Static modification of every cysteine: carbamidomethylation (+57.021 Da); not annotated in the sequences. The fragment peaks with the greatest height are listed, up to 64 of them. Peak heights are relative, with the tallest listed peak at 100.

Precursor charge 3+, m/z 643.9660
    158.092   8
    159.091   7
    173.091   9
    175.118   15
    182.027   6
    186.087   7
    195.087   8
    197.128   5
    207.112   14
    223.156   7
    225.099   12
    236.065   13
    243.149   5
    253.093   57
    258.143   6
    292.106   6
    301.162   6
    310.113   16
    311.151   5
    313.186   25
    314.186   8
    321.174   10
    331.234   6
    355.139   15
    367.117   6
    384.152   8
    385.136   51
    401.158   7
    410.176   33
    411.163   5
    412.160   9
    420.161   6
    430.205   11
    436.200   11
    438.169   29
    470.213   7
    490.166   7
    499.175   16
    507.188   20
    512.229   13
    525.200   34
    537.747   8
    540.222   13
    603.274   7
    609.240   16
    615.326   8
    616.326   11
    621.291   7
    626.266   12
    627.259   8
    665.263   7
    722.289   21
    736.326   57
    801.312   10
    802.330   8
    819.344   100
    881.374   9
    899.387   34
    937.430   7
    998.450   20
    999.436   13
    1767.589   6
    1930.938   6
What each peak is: 225.099 is b2, 311.151 is b6 2+, 321.174 is y3, 410.176 is y8 2+, 436.200 is y4, 499.175 is int. PGNDD, 512.229 is int. PEGID, 603.274 is b6-H2O, 621.291 is b6, 665.263 is y6, 722.289 is y7, 736.326 is b7, 802.330 is y8-NH3, 819.344 is y8, 881.374 is b8-H2O, 899.387 is b8, 998.450 is b9
Top hit: HSPEGIDYVIPGNDDSSK
Confidence in the match: 0.99
Modifications: none; Molecular formula: C82H124N22O32; Precursor mass error: +0.5 ppm; Intensity explained: 40%; Cleavages seen: 10 of 17; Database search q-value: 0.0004; Protein match: Small ribosomal subunit protein uS2 (rpsB, Q1LNF8); Residues: 190-207; Taxon: Cupriavidus metallidurans; Precursor neutral mass: 1928.876 Da; Peptide ends: one end was not made by the enzyme; Residues whose order the peaks leave open: H1-S2, P3-I6, N13-D14, S16-K18

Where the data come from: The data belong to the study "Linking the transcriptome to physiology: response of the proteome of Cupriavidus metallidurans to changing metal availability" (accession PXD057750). The sample was taken from Cupriavidus metallidurans CH34. Sample conditions: medium: Tris-buffered mineral salt medium with sodium gluconate. Protein cleavage by trypsin. The fragmentation method was HCD, and the measurements were made on Orbitrap Exploris 480.